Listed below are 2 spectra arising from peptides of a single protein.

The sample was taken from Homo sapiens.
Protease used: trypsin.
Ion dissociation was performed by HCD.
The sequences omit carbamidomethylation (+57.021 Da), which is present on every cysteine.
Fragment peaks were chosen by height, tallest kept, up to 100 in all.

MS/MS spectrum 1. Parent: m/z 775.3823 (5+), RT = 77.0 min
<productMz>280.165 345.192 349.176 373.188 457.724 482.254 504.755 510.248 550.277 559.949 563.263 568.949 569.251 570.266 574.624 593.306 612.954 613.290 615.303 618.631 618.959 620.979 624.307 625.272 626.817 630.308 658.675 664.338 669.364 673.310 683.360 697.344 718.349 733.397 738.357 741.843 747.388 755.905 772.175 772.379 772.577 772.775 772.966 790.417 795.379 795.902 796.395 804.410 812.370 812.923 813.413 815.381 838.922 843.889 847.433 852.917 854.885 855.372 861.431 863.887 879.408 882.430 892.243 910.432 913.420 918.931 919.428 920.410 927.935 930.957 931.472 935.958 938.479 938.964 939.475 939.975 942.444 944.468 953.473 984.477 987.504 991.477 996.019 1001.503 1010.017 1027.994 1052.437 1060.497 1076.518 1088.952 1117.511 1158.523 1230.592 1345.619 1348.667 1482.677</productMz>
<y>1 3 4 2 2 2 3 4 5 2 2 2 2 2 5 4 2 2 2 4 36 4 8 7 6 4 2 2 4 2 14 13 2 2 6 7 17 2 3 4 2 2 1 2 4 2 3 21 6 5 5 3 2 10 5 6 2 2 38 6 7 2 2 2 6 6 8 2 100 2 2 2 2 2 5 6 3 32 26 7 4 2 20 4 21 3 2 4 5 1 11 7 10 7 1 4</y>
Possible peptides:
#1 (pyro)-QLPRDAMGRPFIQNNPSIPAGFHDLGFTDFSCRK (prob. 99%)
Marked peaks:
m/z 349.18: y5++
m/z 373.19: internal-PAGF
m/z 504.76: b9++
m/z 510.25: internal-PAGFH
m/z 550.28: y4
m/z 574.62: b15+++
m/z 593.31: b5
m/z 618.96: y16+++
m/z 625.27: internal-PAGFHD
m/z 626.82: b11++
m/z 664.34: b6
m/z 673.31: y11++
m/z 683.36: b12++
m/z 697.34: y5
m/z 741.84: y12++
m/z 747.39: b13++
m/z 795.38: b7
m/z 795.90: b14-NH3++
m/z 804.41: b14++
m/z 812.37: y6
m/z 815.38: y13++
m/z 843.89: y14++
m/z 852.92: b15-NH3++
m/z 861.43: b15++
m/z 879.41: y15++
m/z 913.42: y7
m/z 918.93: y16-H2O++
m/z 919.43: y16-NH3++
m/z 927.94: y16++
m/z 938.48: b26+++
m/z 944.47: b17-H2O++
m/z 953.47: b17++
m/z 984.48: y17++
m/z 991.48: b9-NH3
m/z 1001.50: b18-NH3++
m/z 1010.02: b18++
m/z 1027.99: y18++
m/z 1060.50: y8
m/z 1076.52: y19++
m/z 1117.51: y9
m/z 1230.59: y10
m/z 1345.62: y11
m/z 1482.68: y12

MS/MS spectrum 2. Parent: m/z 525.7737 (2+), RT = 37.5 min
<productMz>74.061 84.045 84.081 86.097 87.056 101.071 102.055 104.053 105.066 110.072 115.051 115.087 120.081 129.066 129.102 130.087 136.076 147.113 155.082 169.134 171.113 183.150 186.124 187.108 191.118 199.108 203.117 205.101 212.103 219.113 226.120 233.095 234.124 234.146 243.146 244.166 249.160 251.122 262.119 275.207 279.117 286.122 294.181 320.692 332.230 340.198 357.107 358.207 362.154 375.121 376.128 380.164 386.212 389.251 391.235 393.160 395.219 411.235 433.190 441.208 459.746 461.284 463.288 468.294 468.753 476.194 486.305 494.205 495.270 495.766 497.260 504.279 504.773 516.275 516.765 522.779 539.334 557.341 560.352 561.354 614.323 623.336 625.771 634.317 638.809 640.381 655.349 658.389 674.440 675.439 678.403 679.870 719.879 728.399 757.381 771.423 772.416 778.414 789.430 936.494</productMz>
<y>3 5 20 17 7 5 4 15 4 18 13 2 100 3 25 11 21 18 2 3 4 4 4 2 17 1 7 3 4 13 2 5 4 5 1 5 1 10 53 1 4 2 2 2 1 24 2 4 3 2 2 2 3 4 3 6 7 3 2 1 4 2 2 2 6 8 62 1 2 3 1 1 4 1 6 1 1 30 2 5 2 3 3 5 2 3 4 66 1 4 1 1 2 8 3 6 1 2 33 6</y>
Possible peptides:
#1 (carb)-AFMTAPGGKK (prob. 99%)
Marked peaks:
m/z 74.06: immonium T
m/z 84.08: immonium K-NH3
m/z 87.06: a1
m/z 104.05: immonium M
m/z 115.05: b1
m/z 120.08: immonium F
m/z 129.10: y1-H2O
m/z 130.09: y1-NH3
m/z 147.11: y1
m/z 155.08: internal-PG
m/z 186.12: internal-GK
m/z 205.10: internal-MT-CO
m/z 212.10: internal-PGG
m/z 226.12: internal-APG
m/z 233.10: internal-MT
m/z 234.12: a2
m/z 243.15: internal-GGK
m/z 251.12: internal-FM-CO
m/z 262.12: b2
m/z 275.21: y2
m/z 279.12: internal-FM
m/z 320.69: y7-H2O++
m/z 332.23: y3
m/z 340.20: internal-PGGK
m/z 362.15: internal-FMT-H2O
m/z 380.16: internal-FMT
m/z 386.21: y8-H2O++
m/z 389.25: y4
m/z 393.16: b3
m/z 395.22: y8++
m/z 459.75: y9-H2O++
m/z 468.75: y9++
m/z 476.19: b4-H2O
m/z 486.31: y5
m/z 494.21: b4
m/z 516.77: p-H2O++
m/z 557.34: y6
m/z 640.38: y7-H2O
m/z 658.39: y7
m/z 771.42: y8-H2O
m/z 789.43: y8
m/z 936.49: y9

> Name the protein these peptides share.
Ras-responsive element-binding protein 1 (RREB1, Q92766).